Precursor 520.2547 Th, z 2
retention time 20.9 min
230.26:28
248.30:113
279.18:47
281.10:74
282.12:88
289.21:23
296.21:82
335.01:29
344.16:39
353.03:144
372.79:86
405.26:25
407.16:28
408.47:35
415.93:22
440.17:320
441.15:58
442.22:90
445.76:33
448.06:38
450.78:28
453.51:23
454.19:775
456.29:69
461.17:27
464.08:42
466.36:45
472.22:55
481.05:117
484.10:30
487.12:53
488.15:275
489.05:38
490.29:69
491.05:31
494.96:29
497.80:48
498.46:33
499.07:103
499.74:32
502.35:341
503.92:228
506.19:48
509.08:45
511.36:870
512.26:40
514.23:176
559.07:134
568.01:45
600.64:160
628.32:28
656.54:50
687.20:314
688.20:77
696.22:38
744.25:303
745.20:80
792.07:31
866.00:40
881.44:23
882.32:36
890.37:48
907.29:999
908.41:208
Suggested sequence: (+229.16)-NQSQGYN
Confidence: 0.99
PTMs: a TMT 6/10/11-plex tag on the N-terminus
Formula: C40[13C]4H67N12[15N]O16
Explained intensity: 56%
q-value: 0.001
Species: Homo sapiens
Observed mass: 1038.495 Da
Cleavage: one end was not made by the enzyme
Ion assignments:
353.03,y3
481.05,y4
568.01,y5
696.22,y6
344.16,b1
472.22,b2
559.07,b3
687.20,b4
744.25,b5
907.29,b6
335.01,y3-H2O
464.08,y4-NH3
454.19,b2-H2O
890.37,b6-NH3
511.36,precursor-H2O 2+
688.20,b4 isotope
745.20,b5 isotope
908.41,b6 isotope

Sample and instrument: Species of origin: Homo sapiens. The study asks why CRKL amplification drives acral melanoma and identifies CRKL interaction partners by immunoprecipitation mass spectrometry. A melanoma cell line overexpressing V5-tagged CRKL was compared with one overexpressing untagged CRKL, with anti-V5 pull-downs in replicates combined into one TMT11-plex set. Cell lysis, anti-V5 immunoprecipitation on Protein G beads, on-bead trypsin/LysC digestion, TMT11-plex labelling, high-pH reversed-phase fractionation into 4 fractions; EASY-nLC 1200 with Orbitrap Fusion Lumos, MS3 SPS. The sample: strain: WM3918; material: melanoma cells; genotype: CRKL overexpression; extract: anti-V5 immunoprecipitation; multiplexed groups: V5-tagged CRKL bait (6 replicates) and untagged CRKL control (5 replicates). Enzyme: trypsin. How were the spectra acquired? On Orbitrap Fusion Lumos, using CID. The fragment scans are low resolution (about ±0.5 m/z).